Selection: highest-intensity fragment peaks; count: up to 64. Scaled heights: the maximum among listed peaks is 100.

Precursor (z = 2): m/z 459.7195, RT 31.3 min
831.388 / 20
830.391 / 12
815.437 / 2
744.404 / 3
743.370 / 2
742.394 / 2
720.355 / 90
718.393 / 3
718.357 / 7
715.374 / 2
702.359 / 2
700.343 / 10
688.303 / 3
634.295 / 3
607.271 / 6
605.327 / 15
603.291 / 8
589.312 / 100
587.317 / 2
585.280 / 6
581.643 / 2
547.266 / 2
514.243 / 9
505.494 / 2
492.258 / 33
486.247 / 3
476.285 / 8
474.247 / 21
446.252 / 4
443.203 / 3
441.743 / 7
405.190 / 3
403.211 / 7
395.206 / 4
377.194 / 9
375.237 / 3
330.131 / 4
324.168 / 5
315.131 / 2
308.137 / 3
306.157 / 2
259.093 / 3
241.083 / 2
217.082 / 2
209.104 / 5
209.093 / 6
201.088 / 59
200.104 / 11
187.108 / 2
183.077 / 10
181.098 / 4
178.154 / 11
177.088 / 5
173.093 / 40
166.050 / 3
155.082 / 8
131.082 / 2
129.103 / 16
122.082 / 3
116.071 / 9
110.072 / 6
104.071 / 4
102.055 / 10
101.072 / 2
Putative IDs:
  AEEPPAHAP (0.99)
Modified residues: none
Molecular formula: C40H59N11O14
Calculated monoisotopic mass: 917.4243 Da
Precursor mass error: +0.2 ppm
Explained intensity: 53%
Bond coverage: 7 of 8
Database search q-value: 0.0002
Measured neutral mass: 917.424 Da
Order not fixed by the main ion series: A1-E2
Annotated peaks:
| m/z | ion |
|---|---|
| 102.055 | immonium E |
| 110.072 | immonium H |
| 116.071 | y1 |
| 173.093 | a2 |
| 183.077 | b2-18 |
| 187.108 | y2 |
| 201.088 | b2 |
| 209.104 | int AH |
| 241.083 | int EE-18 |
| 259.093 | int EE |
| 306.157 | y3-18 |
| 324.168 | y3 |
| 330.131 | b3 |
| 377.194 | y4-18 |
| 395.206 | y4 |
| 403.211 | int PPAH |
| 474.247 | int PPAHA |
| 492.258 | y5 |
| 589.312 | y6 |
| 700.343 | y7-18 |
| 718.357 | y7 |

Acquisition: Biological source: Homo sapiens. Sample details: strain: HCT116; material: colon cancer cells. Take into account that no protease digestion was applied to these peptides. Analysis was carried out on Orbitrap Fusion Lumos.